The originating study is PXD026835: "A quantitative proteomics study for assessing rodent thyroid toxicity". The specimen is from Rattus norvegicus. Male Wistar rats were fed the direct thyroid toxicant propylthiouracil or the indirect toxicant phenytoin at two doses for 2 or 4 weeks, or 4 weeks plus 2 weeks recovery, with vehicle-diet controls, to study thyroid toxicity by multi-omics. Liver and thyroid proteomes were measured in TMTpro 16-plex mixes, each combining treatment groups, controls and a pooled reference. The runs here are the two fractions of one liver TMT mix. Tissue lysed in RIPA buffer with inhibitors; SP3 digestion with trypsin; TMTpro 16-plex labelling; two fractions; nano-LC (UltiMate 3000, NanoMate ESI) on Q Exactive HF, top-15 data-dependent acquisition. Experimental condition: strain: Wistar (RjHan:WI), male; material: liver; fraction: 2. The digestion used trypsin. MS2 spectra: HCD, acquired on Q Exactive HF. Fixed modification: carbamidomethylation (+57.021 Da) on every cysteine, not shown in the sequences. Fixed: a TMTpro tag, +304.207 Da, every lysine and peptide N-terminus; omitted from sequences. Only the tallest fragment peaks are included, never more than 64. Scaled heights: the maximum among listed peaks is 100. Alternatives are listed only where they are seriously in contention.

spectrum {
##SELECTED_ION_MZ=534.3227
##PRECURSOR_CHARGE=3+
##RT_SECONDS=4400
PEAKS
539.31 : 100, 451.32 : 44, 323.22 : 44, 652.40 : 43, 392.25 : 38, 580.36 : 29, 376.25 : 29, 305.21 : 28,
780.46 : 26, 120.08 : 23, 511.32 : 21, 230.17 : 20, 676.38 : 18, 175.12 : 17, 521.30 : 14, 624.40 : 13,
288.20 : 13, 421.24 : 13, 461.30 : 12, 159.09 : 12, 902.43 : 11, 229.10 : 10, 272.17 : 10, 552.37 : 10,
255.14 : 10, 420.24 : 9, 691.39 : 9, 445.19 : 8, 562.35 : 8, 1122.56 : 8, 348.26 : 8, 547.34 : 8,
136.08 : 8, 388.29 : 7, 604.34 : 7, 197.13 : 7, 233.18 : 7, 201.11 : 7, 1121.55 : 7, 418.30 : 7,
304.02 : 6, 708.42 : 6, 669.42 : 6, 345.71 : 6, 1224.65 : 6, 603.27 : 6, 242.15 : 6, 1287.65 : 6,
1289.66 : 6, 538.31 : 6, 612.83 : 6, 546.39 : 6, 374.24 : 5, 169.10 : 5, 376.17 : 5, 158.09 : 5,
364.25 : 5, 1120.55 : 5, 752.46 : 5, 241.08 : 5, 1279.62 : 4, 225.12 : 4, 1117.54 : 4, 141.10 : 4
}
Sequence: SFIQLQEK, 99%
Monoisotopic mass: 1599.9481 Da | Explained intensity: 50% | Protein: Cytochrome P450 2B3 (Cyp2b3, P13107) | Residues: 54-61 | Protein's organism: Rattus norvegicus | Observed mass: 1599.946 Da | Order not shown by the fragments: none
Identified fragments: [(120.08, "Imm-F"), (242.15, "internal IQ"), (305.21, "intact tag"), (345.71, "y3-H2O++"), (364.25, "a1+"), (392.25, "b1+"), (451.32, "y1+"), (511.32, "a2+"), (521.30, "b2-H2O+"), (539.31, "b2+"), (562.35, "y2-H2O+"), (580.36, "y2+"), (624.40, "a3+"), (652.40, "b3+"), (691.39, "y3-NH3+"), (708.42, "y3+"), (752.46, "a4+"), (780.46, "b4+")]